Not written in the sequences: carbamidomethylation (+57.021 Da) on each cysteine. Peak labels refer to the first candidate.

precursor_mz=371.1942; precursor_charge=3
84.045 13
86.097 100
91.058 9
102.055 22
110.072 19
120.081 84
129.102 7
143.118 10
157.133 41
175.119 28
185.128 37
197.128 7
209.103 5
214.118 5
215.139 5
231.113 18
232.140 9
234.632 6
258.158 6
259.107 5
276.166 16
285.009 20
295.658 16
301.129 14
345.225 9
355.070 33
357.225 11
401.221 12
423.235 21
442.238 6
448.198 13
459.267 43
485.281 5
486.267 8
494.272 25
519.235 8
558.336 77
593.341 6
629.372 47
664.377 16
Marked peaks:
110.072	H immonium
120.081	F immonium
175.119	y1
258.158	y2-H2O
276.166	y2
401.221	y7^2
423.235	y3
448.198	b3
494.272	y4
519.235	b4
593.341	y5
664.377	y6
Matches: {"FYHAVAFTR": "firm, 99%"}
PTMs: none
Molecular formula: C54H74N14O12
Calculated monoisotopic mass: 1110.5611 Da
Mass error: -0.3 ppm
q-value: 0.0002
Order not shown by the fragments: F1-Y2

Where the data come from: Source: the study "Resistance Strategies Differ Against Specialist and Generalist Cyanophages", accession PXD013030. Sample conditions: organism: Synechococcus; treatment: cyanophage infection. Digestion: trypsin. The mass spectrometer used was Q Exactive, with HCD as the fragmentation method.